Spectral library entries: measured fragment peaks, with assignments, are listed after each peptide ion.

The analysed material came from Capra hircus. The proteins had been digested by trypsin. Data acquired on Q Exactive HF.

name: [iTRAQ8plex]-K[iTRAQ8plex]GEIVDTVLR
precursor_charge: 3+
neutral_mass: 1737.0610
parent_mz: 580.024
           peak_mz Relative intensity              label
            112.09                  8          imm R-NH3
            141.09                 17
            143.10                 10
            145.10                 17
            147.11                 26
            149.12                  7
            156.11                 11
            158.09                 14             y1-NH3
            159.10                 20
            163.11                 22
            165.12                  8
            175.12                 89                 y1
            201.18                 50
            203.18                 49
            205.19                 23
            219.19                 29
            221.19                 25
            223.20                 10
            271.18                 28             y2-NH3
            288.20                 13                 y2
            304.23                  7
            305.21                 17
            316.15                  9           int(VDT)
            322.24                  7
            355.26                  7
            369.26                 36              b1 2+
            388.28                  7
            397.77                 13              b2 2+
            444.29                  7
            448.29                 21
            461.79                  9
            462.29                 75              b3 2+
            488.32                100                 y4
            504.83                 13
            518.83                 26              b4 2+
            562.35                  7
            568.36                 11              b5 2+
            603.35                 28                 y5
            619.37                  8
            625.88                 47              b6 2+
            654.39                 13
            667.40                 18          b7-H2O 2+
            676.40                 14              b7 2+
            702.41                 24                 y6
            703.40                  7
            717.43                 38          b8-NH3 2+
            759.44                  9
            760.44                 16
            787.47                 15
            789.48                 19
            796.48                 10
            798.48                  7             y7-NH3
            815.50                 27                 y7
            944.54                  9                 y8
            946.55                  9
            983.55                  8             y9-H2O
           1001.56                 62                 y9
           1011.55                 11
           1129.65                 28
           1213.67                  7
           1215.67                 10
           1287.75                 11
           1291.76                  9
           1433.87                 17             b8-NH3
//
How sure: firm

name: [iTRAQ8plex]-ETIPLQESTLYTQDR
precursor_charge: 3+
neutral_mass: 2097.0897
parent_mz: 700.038
           peak_mz Relative intensity              label
            101.07                 32              imm Q
            102.05                 10              imm E
            110.07                  8
            136.08                 15              imm Y
            139.09                  6
            141.09                  7
            145.10                  7
            147.11                 11
            158.09                  6             y1-NH3
            171.08                  5
            175.12                 52                 y1
            183.15                 42         int(IP-CO)
            195.08                  5
            201.18                 11
            203.18                 13
            205.19                  7
            211.14                 26            int(IP)
            212.10                  5        int(TQ-H2O)
            219.19                 10
            221.19                  9
            227.43                  6
            228.17                 11
            230.11                 10            int(TQ)
            241.08                  6
            258.11                 13            int(QE)
            290.15                  5                 y2
            305.21                  9
            319.19                  6
            339.20                 30           int(PLQ)
            373.22                  6
            384.15                  5
            401.18                  5             y3-NH3
            418.21                  7                 y3
            434.25                 43                 b1
            451.31                  6
            468.25                  6          int(PLQE)
            491.27                 18
            502.23                  8             y4-NH3
            507.30                 12                 a2
            516.29                  5
            517.29                 44             b2-H2O
            519.25                 29                 y4
            535.30                 80                 b2
            576.36                  6
            586.84                  6
            602.38                  6
            604.36                 14
            620.39                 20                 a3
            630.37                 35             b3-H2O
            647.38                  6
            648.38                100                 b3
            682.31                 45                 y5
            745.44                  7                 b4
            776.94                 11
            795.40                 22                 y6
            830.53                  6                 a5
            858.52                 22                 b5
            896.45                 17                 y7
            947.46                  5
            983.48                 28                 y8
           1094.52                  8             y9-H2O
           1112.51                 18                 y9
           1223.56                  9            y10-NH3
           1240.58                  9                y10
//
How sure: firm

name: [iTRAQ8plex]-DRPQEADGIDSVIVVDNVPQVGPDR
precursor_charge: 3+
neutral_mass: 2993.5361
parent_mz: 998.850
           peak_mz Relative intensity              label
            171.15                  4
            175.12                 31                 y1
            185.16                  7         int(VI-CO)
            198.12                  4         int(PQ-CO)
            213.16                  6            int(VI)
            226.12                 18            int(PQ)
            230.08                  4            int(DN)
            325.19                  9           int(VPQ)
            329.15                  9           int(QEA)
            370.17                  5             y3-NH3
            382.21                  4          int(PQVG)
            420.24                 15                 b1
            427.19                  9             y4-NH3
            428.21                  6          int(VVDN)
            444.22                 17                 y4
            465.75                  8              b5 2+
            501.27                  6              b6 2+
            509.78                  5
            526.27                  6             y5-NH3
            543.29                 10                 y5
            558.78                 64              b7 2+
            576.34                  8                 b2
            587.29                 40              b8 2+
            594.28                  4
            629.84                 15
            643.83                 20              b9 2+
            652.35                  6
            671.35                  5                 y6
            692.34                  7         b10-H2O 2+
            700.84                  5
            701.35                100             b10 2+
            708.36                  4
            730.87                 10
            735.36                  4
            735.86                 73         b11-H2O 2+
            744.37                  4
            744.86                 84             b11 2+
            751.38                 11             y7-NH3
            768.40                 67                 y7
            771.39                  7
            780.40                 18
            785.39                 31         b12-H2O 2+
            794.40                 23             b12 2+
            850.94                 12             b13 2+
            867.47                  8                 y8
            930.50                  5                 b5
            964.48                  4             y9-NH3
            981.51                 33                 y9
            983.50                  4
           1096.54                 25                y10
           1116.55                 17                 b7
           1173.57                 11                 b8
           1195.61                 32                y11
           1258.66                  5                 a9
           1286.67                  4                 b9
           1294.67                 24                y12
           1401.69                  9                b10
           1407.76                 13                y13
           1470.70                  7            b11-H2O
           1488.72                  5                b11
           1559.79                  7                a12
           1560.82                  4
           1587.81                  4                b12
           1588.77                  4
//
How sure: firm